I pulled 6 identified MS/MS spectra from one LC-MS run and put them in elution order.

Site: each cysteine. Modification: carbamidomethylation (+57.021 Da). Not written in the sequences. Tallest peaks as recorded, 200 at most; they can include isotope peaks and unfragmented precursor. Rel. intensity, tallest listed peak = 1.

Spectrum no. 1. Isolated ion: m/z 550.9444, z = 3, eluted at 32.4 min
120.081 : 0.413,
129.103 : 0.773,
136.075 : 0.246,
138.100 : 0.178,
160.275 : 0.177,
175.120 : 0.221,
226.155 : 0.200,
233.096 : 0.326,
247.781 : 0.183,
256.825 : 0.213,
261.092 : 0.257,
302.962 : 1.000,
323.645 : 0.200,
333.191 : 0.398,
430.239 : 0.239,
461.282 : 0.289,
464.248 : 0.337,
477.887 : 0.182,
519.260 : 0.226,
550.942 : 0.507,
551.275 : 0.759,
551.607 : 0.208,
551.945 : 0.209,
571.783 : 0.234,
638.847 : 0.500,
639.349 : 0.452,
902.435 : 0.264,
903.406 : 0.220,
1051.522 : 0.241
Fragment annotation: 175.120 is y1; 233.096 is a2; 261.092 is b2; 333.191 is y3; 461.282 is y4; 464.248 is y13+++; 550.942 is precursor+++; 551.275 is precursor+++ isotope; 551.607 is precursor+++ 2nd isotope; 551.945 is precursor+++ 3rd isotope; 638.847 is y12++; 639.349 is y12++ isotope; 903.406 is b8; 1051.522 is y10
Leading candidate: MENPKESSSSLKTGR
Posterior probability: 0.90
Not ruled out: nothing close
Monoisotopic mass: 1649.8043 Da
Share of listed intensity explained: 51%
Backbone bonds with an ion: 7 of 14
Protein: General transcription factor 3C polypeptide 1 (GTF3C1, Q12789)

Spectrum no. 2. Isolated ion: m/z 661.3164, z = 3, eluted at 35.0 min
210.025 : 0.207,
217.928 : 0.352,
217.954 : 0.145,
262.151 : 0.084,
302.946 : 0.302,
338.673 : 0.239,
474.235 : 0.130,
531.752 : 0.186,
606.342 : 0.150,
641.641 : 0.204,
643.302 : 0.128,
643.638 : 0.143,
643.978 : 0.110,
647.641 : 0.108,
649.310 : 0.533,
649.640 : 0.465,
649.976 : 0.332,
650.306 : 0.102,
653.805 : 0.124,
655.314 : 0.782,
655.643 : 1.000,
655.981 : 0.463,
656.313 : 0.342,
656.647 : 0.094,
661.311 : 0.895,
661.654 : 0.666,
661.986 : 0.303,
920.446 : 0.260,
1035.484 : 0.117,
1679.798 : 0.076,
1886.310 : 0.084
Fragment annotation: 262.151 is y2; 338.673 is y5++; 474.235 is y7++; 531.752 is y8++; 649.310 is b6; 653.805 is b11++; 655.314 is precursor-H2O+++; 655.643 is precursor-H2O+++ isotope; 655.981 is precursor-H2O+++ 2nd isotope; 656.313 is precursor-H2O+++ 3rd isotope; 661.311 is precursor+++; 920.446 is b8; 1035.484 is b9
Leading candidate: YGSIIDRDDRDERESR
Posterior probability: 0.90
Not ruled out: nothing close
Monoisotopic mass: 1980.9249 Da
Share of listed intensity explained: 56%
Backbone bonds with an ion: 5 of 15
Protein: RNA-binding protein 5 (RBM5, P52756)

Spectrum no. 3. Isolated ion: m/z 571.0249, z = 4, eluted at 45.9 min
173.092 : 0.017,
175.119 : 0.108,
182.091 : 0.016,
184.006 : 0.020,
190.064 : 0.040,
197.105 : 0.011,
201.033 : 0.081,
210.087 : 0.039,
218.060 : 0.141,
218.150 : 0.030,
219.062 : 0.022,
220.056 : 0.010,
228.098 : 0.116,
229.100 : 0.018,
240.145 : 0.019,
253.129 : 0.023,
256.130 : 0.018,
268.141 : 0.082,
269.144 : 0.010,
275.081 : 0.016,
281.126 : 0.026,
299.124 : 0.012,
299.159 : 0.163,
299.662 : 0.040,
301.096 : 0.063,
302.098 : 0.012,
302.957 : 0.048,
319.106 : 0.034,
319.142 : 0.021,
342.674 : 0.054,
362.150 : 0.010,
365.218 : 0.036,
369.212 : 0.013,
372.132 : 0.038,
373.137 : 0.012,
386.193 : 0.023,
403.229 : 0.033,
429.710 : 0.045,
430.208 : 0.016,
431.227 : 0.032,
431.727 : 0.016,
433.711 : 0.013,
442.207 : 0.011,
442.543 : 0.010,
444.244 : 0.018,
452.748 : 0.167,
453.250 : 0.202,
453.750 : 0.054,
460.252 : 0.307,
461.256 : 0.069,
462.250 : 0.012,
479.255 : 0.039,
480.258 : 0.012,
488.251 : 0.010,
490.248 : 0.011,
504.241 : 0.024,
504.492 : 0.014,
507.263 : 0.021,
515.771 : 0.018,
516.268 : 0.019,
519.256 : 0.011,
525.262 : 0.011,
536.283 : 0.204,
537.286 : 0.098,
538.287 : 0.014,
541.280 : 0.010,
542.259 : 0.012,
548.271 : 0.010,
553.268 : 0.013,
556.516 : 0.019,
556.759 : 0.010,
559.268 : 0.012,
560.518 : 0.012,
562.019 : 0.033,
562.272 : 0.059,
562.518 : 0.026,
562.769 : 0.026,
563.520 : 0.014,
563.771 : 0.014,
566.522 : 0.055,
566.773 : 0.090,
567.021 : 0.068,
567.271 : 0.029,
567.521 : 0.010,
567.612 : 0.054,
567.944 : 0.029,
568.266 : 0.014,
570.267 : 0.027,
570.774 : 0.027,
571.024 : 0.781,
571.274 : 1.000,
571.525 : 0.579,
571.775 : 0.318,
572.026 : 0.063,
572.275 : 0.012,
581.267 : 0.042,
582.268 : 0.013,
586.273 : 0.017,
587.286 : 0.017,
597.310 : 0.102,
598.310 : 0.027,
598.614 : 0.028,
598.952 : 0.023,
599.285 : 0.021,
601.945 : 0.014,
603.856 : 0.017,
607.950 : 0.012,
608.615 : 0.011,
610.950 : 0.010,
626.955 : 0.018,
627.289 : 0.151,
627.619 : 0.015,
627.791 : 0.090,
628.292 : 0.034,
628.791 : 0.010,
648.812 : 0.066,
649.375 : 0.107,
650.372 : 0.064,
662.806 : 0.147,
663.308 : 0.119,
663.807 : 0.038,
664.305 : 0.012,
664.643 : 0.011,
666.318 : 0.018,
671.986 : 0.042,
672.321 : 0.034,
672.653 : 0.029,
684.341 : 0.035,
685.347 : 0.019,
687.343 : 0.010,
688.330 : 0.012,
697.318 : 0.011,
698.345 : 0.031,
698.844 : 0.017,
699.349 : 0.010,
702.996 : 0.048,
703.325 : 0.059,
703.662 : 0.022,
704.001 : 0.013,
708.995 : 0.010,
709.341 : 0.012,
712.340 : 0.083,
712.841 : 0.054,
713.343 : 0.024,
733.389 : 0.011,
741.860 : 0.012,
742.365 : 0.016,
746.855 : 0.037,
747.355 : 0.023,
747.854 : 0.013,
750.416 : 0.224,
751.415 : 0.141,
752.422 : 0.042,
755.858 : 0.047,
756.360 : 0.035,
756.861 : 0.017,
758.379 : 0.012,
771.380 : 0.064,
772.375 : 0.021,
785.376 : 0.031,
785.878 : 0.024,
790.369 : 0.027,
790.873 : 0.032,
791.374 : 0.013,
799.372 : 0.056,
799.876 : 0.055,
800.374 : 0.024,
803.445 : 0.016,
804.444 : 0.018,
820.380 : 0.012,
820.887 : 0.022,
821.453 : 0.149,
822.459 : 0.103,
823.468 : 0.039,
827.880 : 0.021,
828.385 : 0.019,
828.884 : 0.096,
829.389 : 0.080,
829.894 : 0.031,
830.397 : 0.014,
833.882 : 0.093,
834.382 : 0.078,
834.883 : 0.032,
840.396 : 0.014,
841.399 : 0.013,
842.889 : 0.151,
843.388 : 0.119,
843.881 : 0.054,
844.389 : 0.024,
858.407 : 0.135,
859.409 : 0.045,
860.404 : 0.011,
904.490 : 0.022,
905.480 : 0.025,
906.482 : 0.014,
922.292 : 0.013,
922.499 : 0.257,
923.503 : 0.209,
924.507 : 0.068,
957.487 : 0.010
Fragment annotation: 175.119 is y1; 240.145 is a2; 268.141 is b2; 269.144 is b2 isotope; 275.081 is int(CN); 299.159 is y5++; 299.662 is y5++ isotope; 342.674 is y6++; 386.193 is y7++; 403.229 is y3; 429.710 is y8++; 430.208 is y8++ isotope; 433.711 is b7++; 442.207 is b11+++; 442.543 is b11+++ isotope; 460.252 is y4; 461.256 is y4 isotope; 490.248 is b8++; 504.241 is b13+++; 559.268 is int(ERIC); 566.522 is precursor-H2O++++; 566.773 is precursor-NH3++++; 567.021 is precursor-NH3++++ isotope; 567.271 is precursor-NH3++++ 2nd isotope; 567.521 is precursor-NH3++++ 3rd isotope; 567.612 is y15+++; 567.944 is y15+++ isotope; 571.024 is precursor++++; 571.274 is precursor++++ isotope; 571.525 is precursor++++ 2nd isotope; 571.775 is precursor++++ 3rd isotope; 581.267 is b5; 582.268 is b5 isotope; 597.310 is y5; 598.310 is y5 isotope; 607.950 is b16+++; 626.955 is b17+++; 627.289 is b10++; 627.791 is b10++ isotope; 628.292 is b10++ 2nd isotope; 628.791 is b10++ 3rd isotope; 662.806 is b11++; 663.308 is b11++ isotope; 663.807 is b11++ 2nd isotope; 664.305 is b11++ 3rd isotope; 671.986 is y18+++; 672.321 is y18+++ isotope; 672.653 is y18+++ 2nd isotope; 684.341 is y6; 685.347 is y6 isotope; 702.996 is b19+++; 703.325 is b19+++ isotope; 703.662 is b19+++ 2nd isotope; 704.001 is b19+++ 3rd isotope; 712.340 is b12++; 712.841 is b12++ isotope; 713.343 is b12++ 2nd isotope; 746.855 is b13-H2O++; 747.355 is b13-H2O++ isotope; 747.854 is b13-H2O++ 2nd isotope; 755.858 is b13++; 756.360 is b13++ isotope; 756.861 is b13++ 2nd isotope; 771.380 is y7; 790.369 is b14-H2O++; 790.873 is b14-H2O++ isotope; 791.374 is b14-H2O++ 2nd isotope; 799.372 is b14++; 799.876 is b14++ isotope; 800.374 is b14++ 2nd isotope; 833.882 is b15-H2O++; 834.382 is b15-H2O++ isotope; 834.883 is b15-H2O++ 2nd isotope; 840.396 is y8-H2O; 841.399 is y8-H2O isotope; 842.889 is b15++; 843.388 is b15++ isotope; 858.407 is y8; 859.409 is y8 isotope
Leading candidate: (pyro)-QRPSEERICNAVSSSHGLDR
Posterior probability: 0.99
Not ruled out: nothing close
Monoisotopic mass: 2280.0665 Da
Share of listed intensity explained: 58%
Backbone bonds with an ion: 13 of 19
Protein: Histone acetyltransferase KAT6A (KAT6A, Q92794)

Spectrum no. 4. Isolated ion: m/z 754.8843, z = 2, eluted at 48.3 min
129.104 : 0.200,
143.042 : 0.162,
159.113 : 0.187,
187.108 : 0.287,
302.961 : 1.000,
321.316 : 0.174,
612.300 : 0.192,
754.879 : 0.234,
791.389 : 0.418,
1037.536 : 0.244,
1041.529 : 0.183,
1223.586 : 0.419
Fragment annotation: 129.104 is y1-H2O; 159.113 is a2; 187.108 is b2; 612.300 is y12++; 754.879 is precursor++; 791.389 is y8; 1037.536 is y10; 1223.586 is y12
Leading candidate: VSVGEFVGEGEGKSK
Posterior probability: 0.90
Not ruled out: nothing close
Monoisotopic mass: 1507.7518 Da
Share of listed intensity explained: 59%
Backbone bonds with an ion: 4 of 14
Protein: Double-stranded RNA-binding protein Staufen homolog 1 (STAU1, O95793)

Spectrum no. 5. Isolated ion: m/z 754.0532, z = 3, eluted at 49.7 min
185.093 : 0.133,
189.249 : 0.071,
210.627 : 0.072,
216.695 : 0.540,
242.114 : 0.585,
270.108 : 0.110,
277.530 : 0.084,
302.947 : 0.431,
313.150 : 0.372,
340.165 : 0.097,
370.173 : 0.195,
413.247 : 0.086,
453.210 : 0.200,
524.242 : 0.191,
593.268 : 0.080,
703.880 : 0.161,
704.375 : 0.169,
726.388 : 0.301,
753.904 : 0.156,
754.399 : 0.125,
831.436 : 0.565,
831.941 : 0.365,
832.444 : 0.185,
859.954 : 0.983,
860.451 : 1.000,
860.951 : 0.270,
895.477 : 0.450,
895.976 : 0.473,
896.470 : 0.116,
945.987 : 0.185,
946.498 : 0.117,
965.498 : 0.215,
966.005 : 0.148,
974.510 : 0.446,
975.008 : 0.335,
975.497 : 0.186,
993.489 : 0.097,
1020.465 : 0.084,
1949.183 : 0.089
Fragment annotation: 185.093 is b2; 242.114 is b3; 313.150 is b4; 370.173 is b5; 453.210 is b6-H2O; 524.242 is b7-H2O; 703.880 is y14++; 704.375 is y14++ isotope; 726.388 is y7; 831.436 is y17++; 831.941 is y17++ isotope; 832.444 is y17++ 2nd isotope; 859.954 is y18++; 860.451 is y18++ isotope; 860.951 is y18++ 2nd isotope; 895.477 is y19++; 895.976 is y19++ isotope; 896.470 is y19++ 2nd isotope; 945.987 is y20++; 965.498 is y21-H2O++; 966.005 is y21-H2O++ isotope; 974.510 is y21++; 975.008 is y21++ isotope
Leading candidate: (ac)-AAGAGTAGPASGPGVVRDPAASQPR
Posterior probability: 0.90
Not ruled out: nothing close
Monoisotopic mass: 2259.1356 Da
Share of listed intensity explained: 77%
Backbone bonds with an ion: 9 of 24
Protein: Telomeric repeat-binding factor 2 (TERF2, Q15554)

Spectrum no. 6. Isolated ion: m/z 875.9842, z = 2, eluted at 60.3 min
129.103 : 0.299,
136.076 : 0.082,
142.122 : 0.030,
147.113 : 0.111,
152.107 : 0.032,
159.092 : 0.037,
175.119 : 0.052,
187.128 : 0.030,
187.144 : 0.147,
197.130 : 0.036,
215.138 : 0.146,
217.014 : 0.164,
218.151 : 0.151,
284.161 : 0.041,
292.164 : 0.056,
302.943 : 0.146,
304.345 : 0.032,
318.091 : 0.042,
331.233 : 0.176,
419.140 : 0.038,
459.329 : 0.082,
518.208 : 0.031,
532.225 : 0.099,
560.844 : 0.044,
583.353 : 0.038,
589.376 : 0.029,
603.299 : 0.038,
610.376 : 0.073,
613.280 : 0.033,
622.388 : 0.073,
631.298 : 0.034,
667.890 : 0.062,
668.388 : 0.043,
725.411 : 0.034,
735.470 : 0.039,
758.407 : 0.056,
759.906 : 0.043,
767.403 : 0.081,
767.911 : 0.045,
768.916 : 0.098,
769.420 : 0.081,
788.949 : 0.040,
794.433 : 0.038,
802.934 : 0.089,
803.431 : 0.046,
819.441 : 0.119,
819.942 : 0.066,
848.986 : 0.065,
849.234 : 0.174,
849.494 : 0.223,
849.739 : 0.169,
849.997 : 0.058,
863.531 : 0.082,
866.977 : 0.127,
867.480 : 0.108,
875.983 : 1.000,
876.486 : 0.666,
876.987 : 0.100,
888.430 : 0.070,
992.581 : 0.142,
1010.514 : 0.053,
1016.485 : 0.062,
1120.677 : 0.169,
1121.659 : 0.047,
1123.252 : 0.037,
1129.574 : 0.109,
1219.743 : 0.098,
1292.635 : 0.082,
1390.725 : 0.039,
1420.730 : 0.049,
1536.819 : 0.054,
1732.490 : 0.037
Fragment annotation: 129.103 is y1-H2O; 136.076 is Imm-Y; 147.113 is y1; 187.144 is a2; 197.130 is b2-H2O; 215.138 is b2; 218.151 is y2; 284.161 is b3-H2O; 292.164 is int(YK); 318.091 is int(SDD); 331.233 is y3; 419.140 is int(TSDD); 459.329 is y4; 532.225 is b5; 560.844 is y9++; 603.299 is a6; 610.376 is y10++; 613.280 is b6-H2O; 622.388 is y5; 631.298 is b6; 667.890 is y11++; 668.388 is y11++ isotope; 725.411 is y12++; 735.470 is y6; 758.407 is b13-H2O++; 759.906 is y13-H2O++; 767.403 is b13++; 767.911 is b13++ isotope; 768.916 is y13++; 769.420 is y13++ isotope; 802.934 is b14++; 803.431 is b14++ isotope; 819.441 is y14++; 819.942 is y14++ isotope; 863.531 is y7; 866.977 is precursor-H2O++; 867.480 is precursor-H2O++ isotope; 875.983 is precursor++; 876.486 is precursor++ isotope; 876.987 is precursor++ 2nd isotope; 888.430 is b8; 992.581 is y8; 1016.485 is b9; 1120.677 is y9; 1129.574 is b10; 1219.743 is y10; 1292.635 is b11; 1420.730 is b12; 1536.819 is y13
Leading candidate: LTSDDVKEQIYKLAK
Posterior probability: 0.99
Not ruled out: nothing close
Monoisotopic mass: 1749.9513 Da
Share of listed intensity explained: 78%
Backbone bonds with an ion: 14 of 14
Protein: Small ribosomal subunit protein uS15 (RPS13, P62277)

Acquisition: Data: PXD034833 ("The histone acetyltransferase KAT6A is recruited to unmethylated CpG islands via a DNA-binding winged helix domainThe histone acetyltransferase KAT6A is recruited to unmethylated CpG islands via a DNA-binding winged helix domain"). The sample derives from Homo sapiens. Affinity purification–mass spectrometry to identify interaction partners of the histone acetyltransferase KAT6A. FLAG-HA-tagged wild-type KAT6A, a winged helix WH1 KQ-AA DNA-binding mutant and a FLAG-HA-GFP control were stably expressed in HEK293 cells and immunoprecipitated, in biological triplicates. Sample details: strain: HEK293; material: cells; extract: FLAG immunoprecipitation. The digest was prepared with trypsin. Spectra were recorded on Q Exactive HF using HCD fragmentation.